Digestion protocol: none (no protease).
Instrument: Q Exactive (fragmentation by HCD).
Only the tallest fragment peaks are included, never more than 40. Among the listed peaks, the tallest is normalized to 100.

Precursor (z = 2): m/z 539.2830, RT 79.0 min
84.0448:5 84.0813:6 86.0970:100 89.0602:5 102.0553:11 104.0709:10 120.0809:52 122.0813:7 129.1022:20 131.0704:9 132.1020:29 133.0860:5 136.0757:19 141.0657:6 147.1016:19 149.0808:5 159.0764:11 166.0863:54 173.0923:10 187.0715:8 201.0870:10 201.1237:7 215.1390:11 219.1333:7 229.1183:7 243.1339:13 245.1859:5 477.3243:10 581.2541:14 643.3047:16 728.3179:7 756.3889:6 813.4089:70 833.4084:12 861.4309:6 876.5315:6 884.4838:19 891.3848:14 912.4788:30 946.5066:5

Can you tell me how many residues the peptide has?
The peptide is 9 residues long.

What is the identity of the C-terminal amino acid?
The residue is phenylalanine (F).

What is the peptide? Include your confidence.
RELEDLGVF (95%)

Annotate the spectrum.
84.0448 -> imm(E-H2O); 86.0970 -> imm(L/I); 102.0553 -> imm(E); 120.0809 -> imm(F); 166.0863 -> y1; 201.1237 -> internal DL-CO; 215.1390 -> internal EL-CO; 229.1183 -> internal DL; 243.1339 -> internal EL; 643.3047 -> b5; 756.3889 -> b6; 813.4089 -> b7; 884.4838 -> a8; 912.4788 -> b8